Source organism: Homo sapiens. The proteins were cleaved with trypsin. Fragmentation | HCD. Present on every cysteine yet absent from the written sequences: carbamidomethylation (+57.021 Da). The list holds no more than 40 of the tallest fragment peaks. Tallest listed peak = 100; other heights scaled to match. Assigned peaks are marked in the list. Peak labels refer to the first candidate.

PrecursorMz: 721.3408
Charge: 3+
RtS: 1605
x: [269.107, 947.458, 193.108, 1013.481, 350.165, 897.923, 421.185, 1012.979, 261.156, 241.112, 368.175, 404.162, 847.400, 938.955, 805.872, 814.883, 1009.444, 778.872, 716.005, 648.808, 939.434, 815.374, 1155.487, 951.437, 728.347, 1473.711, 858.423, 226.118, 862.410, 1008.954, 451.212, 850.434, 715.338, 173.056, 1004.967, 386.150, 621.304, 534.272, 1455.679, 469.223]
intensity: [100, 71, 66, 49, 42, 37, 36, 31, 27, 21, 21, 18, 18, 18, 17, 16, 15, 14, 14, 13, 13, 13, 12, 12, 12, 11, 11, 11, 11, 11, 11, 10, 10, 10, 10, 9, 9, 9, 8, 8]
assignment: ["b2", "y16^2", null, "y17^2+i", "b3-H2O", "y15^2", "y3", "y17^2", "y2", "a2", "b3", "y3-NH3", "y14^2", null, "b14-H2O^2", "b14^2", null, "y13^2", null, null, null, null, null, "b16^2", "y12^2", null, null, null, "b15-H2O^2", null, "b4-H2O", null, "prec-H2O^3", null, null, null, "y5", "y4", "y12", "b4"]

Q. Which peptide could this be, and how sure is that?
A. HMVTHTGVRAYQCSICNK (99%)

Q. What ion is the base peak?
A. The ion at m/z 269.107 is b2, corresponding to the first 2 residues (HM), charge 1+.